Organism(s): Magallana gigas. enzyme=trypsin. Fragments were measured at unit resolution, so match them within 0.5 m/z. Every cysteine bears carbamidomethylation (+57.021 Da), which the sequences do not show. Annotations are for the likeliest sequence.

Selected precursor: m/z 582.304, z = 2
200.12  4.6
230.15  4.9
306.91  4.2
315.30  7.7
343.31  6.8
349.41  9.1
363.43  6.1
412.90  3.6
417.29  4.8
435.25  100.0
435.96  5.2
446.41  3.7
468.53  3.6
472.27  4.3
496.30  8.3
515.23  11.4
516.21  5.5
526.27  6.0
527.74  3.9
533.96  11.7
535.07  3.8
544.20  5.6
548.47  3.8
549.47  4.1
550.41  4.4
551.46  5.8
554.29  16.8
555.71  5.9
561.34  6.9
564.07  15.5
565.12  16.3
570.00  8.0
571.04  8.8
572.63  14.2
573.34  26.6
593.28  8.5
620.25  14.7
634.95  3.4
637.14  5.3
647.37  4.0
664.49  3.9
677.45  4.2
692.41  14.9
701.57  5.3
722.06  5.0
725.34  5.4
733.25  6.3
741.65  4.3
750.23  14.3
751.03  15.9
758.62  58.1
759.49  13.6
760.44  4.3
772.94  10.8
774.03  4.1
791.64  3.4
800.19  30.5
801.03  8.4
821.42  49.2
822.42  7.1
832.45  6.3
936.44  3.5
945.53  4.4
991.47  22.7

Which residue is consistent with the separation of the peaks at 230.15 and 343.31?
The distance between the peaks is 113.16, which fits the residue mass of leucine or isoleucine (L/I), 113.08.

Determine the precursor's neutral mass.
From (m/z − 1.00728) × 2 we get 1162.593 Da.

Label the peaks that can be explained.
593.28 y5; 692.41 y6; 821.42 y7; 991.47 y9; 496.30 y9(2+); 230.15 b3; 343.31 b4; 472.27 b5; 200.12 y2-H2O; 573.34 precursor-H2O(2+); 822.42 y7 isotope

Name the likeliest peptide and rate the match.
TAGIEVM[+15.9949]DIAK
Estimated confidence: near certain
Other possibilities: none

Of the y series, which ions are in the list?
y5, y6, y7 and y9.

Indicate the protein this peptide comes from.
glycine dehydrogenase (aminomethyl-transferring) (CGI_10021361, K1RG52), residues 1087 to 1097; number of other genes with the same peptide: 1.

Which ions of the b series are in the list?
b3, b4 and b5.

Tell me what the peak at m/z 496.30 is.
Assignment for m/z 496.30: y9(2+), i.e. the last 9 residues (GIEVMDIAK), charge 2+.